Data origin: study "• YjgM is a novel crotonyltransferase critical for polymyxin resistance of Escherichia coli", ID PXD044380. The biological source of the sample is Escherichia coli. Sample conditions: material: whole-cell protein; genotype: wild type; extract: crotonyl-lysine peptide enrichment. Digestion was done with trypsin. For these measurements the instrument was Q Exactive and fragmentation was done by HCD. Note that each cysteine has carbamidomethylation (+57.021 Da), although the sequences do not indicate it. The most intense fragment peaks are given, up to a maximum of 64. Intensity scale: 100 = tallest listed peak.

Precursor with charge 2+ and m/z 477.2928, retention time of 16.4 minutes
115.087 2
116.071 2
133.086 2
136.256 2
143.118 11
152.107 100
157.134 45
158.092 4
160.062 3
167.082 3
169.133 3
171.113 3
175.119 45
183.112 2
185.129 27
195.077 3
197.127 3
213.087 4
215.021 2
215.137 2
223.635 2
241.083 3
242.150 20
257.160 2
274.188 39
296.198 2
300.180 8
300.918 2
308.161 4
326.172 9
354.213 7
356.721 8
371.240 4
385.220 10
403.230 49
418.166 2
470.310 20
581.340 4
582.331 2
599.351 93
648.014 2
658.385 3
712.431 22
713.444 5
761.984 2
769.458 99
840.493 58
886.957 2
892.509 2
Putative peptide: IAGLEVK(cr)R (prob. 0.99)
Modifications: crotonylation on K7; Molecular formula: C43H76N12O12; Calculated mass: 952.5706 Da; Mass error: +0.5 ppm; Explained intensity: 64%; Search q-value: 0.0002; Protein match: Chaperone protein DnaK (dnaK, P0A6Z0); Residues: 160-167; Observed mass: 952.571 Da
Assignments: 175.12: y1, 371.24: y2, 470.31: y3, 599.35: y4, 300.18: y4++, 712.43: y5, 356.72: y5++, 769.46: y6, 840.49: y7, 185.13: b2, 242.15: b3, 158.09: y1-NH3, 354.21: y2-NH3, 581.34: y4-H2O, 582.33: y4-NH3, 157.13: a2, 143.12: internal-GL-CO, 171.11: internal-GL, 296.20: internal-VK(cr)